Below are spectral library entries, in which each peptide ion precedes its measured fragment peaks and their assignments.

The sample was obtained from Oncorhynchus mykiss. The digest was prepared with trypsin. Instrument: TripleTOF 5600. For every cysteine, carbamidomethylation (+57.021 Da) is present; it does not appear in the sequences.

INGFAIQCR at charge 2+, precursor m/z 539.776
201.130 25
216.102 12
228.134 19 b2
240.132 12
247.146 18
250.121 18
256.148 18
283.047 18
284.175 13
303.174 19
318.129 23
334.127 13
411.252 18
428.263 25
434.235 18
463.204 37 y3
467.759 18
536.298 27
574.321 31
576.277 25
647.325 44 y5
765.364 25
785.307 18
792.411 19
803.368 25
846.464 18
850.429 18
851.411 100 y7
865.462 18
879.473 18
907.468 18
921.403 12
922.452 12
930.432 25
948.422 19 y8-NH3
953.345 12
965.420 13
965.481 38
976.410 12
990.541 12
1195.526 12
1304.628 7
How sure: 95%

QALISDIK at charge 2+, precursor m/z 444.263
201.124 3 int IS
227.176 4 int LI
242.189 6
243.169 1 y2-NH3
250.149 2
260.198 59 y2
268.169 4
271.177 1
295.176 9 b3-H2O
296.162 11 b3-NH3
298.142 3 int ISD-H2O
313.188 9 b3
316.150 10 int ISD
341.218 2
344.720 4 y6²⁺
375.222 7 y3
380.265 2
381.253 13
401.235 3
401.287 5
408.261 7 b4-H2O
409.245 11 b4-NH3
426.262 3
429.238 10
435.259 88 precursor-H2O²⁺
462.256 100 y4
477.277 3
495.296 3 b5-H2O
496.283 2 b5-NH3
500.276 1
514.329 1
542.312 2
557.335 2 y5-H2O
558.311 1 y5-NH3
573.519 1
575.339 60 y5
591.834 1
592.317 4
593.295 1
596.383 2
610.321 58 b6-H2O
628.326 5 b6
688.423 46 y6
695.405 2
717.434 2
723.411 6 b7-H2O
759.456 13 y7
774.425 2
786.369 1
870.497 3
How sure: 99%

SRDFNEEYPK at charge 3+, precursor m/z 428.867
208.958 17
214.122 12
226.084 18
226.138 12
227.109 12
228.139 12
239.626 17
244.166 100 y2
245.165 23
263.095 29
341.027 47
359.163 33 b3
366.644 17
392.820 23
407.234 90 y3
417.672 23
453.570 35
506.251 61 b4
512.702 23 b8-NH3²⁺
523.266 35
529.282 24
536.270 59 y4
572.352 35
594.299 35
620.290 82 b5
621.272 29
629.292 23
643.372 24
665.326 59 y5
679.854 64
684.417 23
732.297 29 b6-NH3
741.378 12
749.335 29 b6
780.329 12
834.386 12
843.342 17
861.321 17 b7-NH3
862.350 23
878.335 17
928.479 12
1113.485 6
1184.553 6
1230.606 6
How sure: 99%